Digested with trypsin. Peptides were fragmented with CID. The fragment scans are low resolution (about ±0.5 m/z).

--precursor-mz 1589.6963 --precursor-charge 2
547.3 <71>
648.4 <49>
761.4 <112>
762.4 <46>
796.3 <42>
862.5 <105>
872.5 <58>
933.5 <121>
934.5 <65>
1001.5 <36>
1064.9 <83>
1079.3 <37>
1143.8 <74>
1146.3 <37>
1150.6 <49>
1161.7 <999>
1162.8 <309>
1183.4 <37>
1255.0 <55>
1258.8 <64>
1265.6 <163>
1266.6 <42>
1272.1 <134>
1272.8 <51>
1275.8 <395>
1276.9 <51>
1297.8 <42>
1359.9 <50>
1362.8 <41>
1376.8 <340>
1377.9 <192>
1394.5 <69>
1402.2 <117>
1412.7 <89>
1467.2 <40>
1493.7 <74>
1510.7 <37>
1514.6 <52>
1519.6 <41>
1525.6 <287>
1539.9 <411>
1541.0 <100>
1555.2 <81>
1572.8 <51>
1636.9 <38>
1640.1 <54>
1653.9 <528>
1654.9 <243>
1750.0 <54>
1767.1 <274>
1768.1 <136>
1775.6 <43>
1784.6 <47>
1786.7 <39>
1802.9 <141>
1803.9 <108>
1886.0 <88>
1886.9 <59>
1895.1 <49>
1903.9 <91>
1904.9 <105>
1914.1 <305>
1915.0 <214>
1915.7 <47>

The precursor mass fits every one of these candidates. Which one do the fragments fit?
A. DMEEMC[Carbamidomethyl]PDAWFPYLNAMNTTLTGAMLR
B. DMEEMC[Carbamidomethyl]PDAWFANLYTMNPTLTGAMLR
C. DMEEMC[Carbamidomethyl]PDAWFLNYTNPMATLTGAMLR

Result: C, DMEEMC[Carbamidomethyl]PDAWFLNYTNPMATLTGAMLR. Matched b and y ions stand at 14 for A, 14 for B and 25 for C.

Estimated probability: 99%
Ion assignments: 547.3 y5 | 648.4 y6 | 761.4 y7 | 862.5 y8 | 933.5 y9 | 1064.9 y10 | 1161.7 y11 | 1275.8 y12 | 1376.8 y13 | 1539.9 y14 | 1653.9 y15 | 1767.1 y16 | 1914.1 y17 | 1272.1 y22++ | 1402.2 y24++ | 796.3 b6 | 1079.3 b9 | 1265.6 b10 | 1412.7 b11 | 1525.6 b12 | 1802.9 b14 | 1903.9 b15 | 1258.8 y12-NH3 | 1359.9 y13-NH3 | 1636.9 y15-NH3 | 1750.0 y16-NH3 | 1886.0 b15-H2O | 762.4 y7 isotope | 934.5 y9 isotope | 1162.8 y11 isotope | 1266.6 b10 isotope | 1276.9 y12 isotope | 1377.9 y13 isotope | 1541.0 y14 isotope | 1654.9 y15 isotope | 1768.1 y16 isotope | 1803.9 b14 isotope | 1904.9 b15 isotope | 1915.0 y17 isotope